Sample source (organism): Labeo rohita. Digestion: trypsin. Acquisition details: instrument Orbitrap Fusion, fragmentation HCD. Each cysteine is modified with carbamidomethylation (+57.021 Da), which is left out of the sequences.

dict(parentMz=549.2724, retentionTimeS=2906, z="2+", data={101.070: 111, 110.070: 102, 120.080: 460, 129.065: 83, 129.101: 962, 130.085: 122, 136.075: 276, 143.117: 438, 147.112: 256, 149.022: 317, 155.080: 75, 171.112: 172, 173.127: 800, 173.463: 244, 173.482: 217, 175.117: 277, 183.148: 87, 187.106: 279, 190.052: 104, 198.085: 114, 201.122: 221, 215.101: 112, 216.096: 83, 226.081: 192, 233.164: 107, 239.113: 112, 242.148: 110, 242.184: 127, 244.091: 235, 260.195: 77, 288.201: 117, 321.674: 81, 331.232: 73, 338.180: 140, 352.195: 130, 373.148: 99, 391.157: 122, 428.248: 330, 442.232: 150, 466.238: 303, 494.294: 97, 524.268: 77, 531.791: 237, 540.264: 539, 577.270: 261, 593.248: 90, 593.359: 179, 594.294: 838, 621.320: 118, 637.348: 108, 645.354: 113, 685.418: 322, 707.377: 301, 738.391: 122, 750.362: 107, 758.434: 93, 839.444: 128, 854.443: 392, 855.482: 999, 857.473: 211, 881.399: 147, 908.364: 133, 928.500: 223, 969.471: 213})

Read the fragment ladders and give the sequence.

Charge 2+ and m/z 549.2724 put the neutral mass of the precursor at 1096.530 Da.

y ions: C-terminus first, starting mass water plus a proton (19.018):
y1 175.117: +156.099 = R
y2 338.180: +163.063 = Y
y3 466.238: +128.058 = Q
y4 594.294: +128.056 = Q
y5 707.377: +113.083 = L/I
y6 854.443: +147.066 = F
y7 969.471: +115.028 = D
Difference between MH+ and the last y ion: 128.07 = Q

Here is the b series, read from the N-terminus and starting from a proton (1.007):
b2 244.091: +243.084 = a gap that may be D + Q, or E + N, or G + W (this step gives no order)
b3 391.157: +147.066 = F

The matched peptide reads QDFIQQYR and has a calculated mass of 1096.530 Da. Telling L from I takes more than these masses.

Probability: 99%
Peak identities: a1 = 101.070 | imm. F = 120.080 | imm. Y = 136.075 | y1 = 175.117 | a2 = 216.096 | b2-H2O = 226.081 | b2 = 244.091 | y2 = 338.180 | b3-H2O = 373.148 | b3 = 391.157 | y3 = 466.238 | precursor-H2O^2 = 540.264 | y4-NH3 = 577.270 | y4 = 594.294 | y5 = 707.377 | y6 = 854.443 | y7 = 969.471